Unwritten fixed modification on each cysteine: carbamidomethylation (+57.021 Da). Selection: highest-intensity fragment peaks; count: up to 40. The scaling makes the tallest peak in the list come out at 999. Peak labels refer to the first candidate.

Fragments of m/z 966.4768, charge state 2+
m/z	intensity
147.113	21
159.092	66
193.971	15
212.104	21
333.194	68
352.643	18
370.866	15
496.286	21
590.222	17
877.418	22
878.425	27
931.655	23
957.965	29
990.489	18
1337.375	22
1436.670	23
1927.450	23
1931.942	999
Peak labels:
  1931.942 precursor
  333.194 y2
  159.092 imm W
  957.965 precursor-NH3++
  1436.670 y14
  877.418 y9
  496.286 b5
  147.113 y1
  990.489 y10
Proposed sequence: KGPNVSETEIGNGGTSAWK (confidence 0.90)
Mods: none
Elemental formula: C82H130N24O30
Precursor error: +0.3 ppm
Bonds covered: 5 of 18
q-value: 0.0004
From protein: Protein transport protein SEC23 (NEMVEDRAFT_v1g187740, A7SB00)
Location: 433-451
Species: Nematostella vectensis
Neutral mass: 1930.939 Da
Residues the ladder does not order: K1-V5, S6-E9, G11-A17

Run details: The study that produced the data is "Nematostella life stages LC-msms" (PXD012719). Source organism: Nematostella vectensis. The digest was prepared with trypsin. Data acquired on Q Exactive. These are deconvoluted peaks, so an ion of higher charge, the precursor included, can appear at its 1+ m/z.